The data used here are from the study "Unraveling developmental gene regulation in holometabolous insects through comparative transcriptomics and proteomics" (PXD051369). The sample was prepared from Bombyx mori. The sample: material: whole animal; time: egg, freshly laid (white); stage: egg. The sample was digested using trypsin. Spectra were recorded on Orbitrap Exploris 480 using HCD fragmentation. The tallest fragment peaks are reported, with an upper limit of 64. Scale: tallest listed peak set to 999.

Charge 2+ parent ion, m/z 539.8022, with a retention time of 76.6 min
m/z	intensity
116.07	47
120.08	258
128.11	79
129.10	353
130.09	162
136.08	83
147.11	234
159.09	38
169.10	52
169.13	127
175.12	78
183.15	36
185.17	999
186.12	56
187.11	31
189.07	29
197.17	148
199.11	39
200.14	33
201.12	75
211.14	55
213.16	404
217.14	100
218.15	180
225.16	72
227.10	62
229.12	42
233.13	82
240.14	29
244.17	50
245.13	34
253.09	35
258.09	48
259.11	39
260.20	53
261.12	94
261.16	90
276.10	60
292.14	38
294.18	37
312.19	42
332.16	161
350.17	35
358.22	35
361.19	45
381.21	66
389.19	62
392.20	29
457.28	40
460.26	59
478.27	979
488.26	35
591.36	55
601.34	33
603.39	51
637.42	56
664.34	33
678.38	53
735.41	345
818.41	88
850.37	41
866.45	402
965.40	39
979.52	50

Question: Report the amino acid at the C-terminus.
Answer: Lysine, i.e. K.

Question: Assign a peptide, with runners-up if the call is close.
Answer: VLMGSIPYAK, almost certain

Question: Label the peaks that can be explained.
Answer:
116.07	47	none
120.08	258	none
128.11	79	none
129.10	353	y1-H2O
130.09	162	y1-NH3
136.08	83	imm Y
147.11	234	y1
159.09	38	none
169.10	52	none
169.13	127	none
175.12	78	none
183.15	36	int IP-CO
185.17	999	a2
186.12	56	none
187.11	31	none
189.07	29	int MG
197.17	148	none
199.11	39	none
200.14	33	y2-H2O
201.12	75	y2-NH3
211.14	55	int IP
213.16	404	b2
217.14	100	int LM-CO
218.15	180	y2
225.16	72	none
227.10	62	none
229.12	42	none
233.13	82	int PY-CO
240.14	29	none
244.17	50	none
245.13	34	int LM
253.09	35	none
258.09	48	int MGS-H2O
259.11	39	none
260.20	53	none
261.12	94	int PY
261.16	90	none
276.10	60	int MGS
292.14	38	none
294.18	37	none
312.19	42	none
332.16	161	int PYA
350.17	35	none
358.22	35	none
361.19	45	none
381.21	66	y3
389.19	62	none
392.20	29	none
457.28	40	none
460.26	59	none
478.27	979	y4
488.26	35	none
591.36	55	y5
601.34	33	b6
603.39	51	none
637.42	56	none
664.34	33	none
678.38	53	y6
735.41	345	y7
818.41	88	none
850.37	41	none
866.45	402	y8
965.40	39	none
979.52	50	y9

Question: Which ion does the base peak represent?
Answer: m/z 185.17 represents a2, namely the first 2 residues (VL), charge 1+, minus CO.

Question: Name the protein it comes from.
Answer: Angiotensin-converting enzyme (A0A8R2LUS0), residues 455 to 464.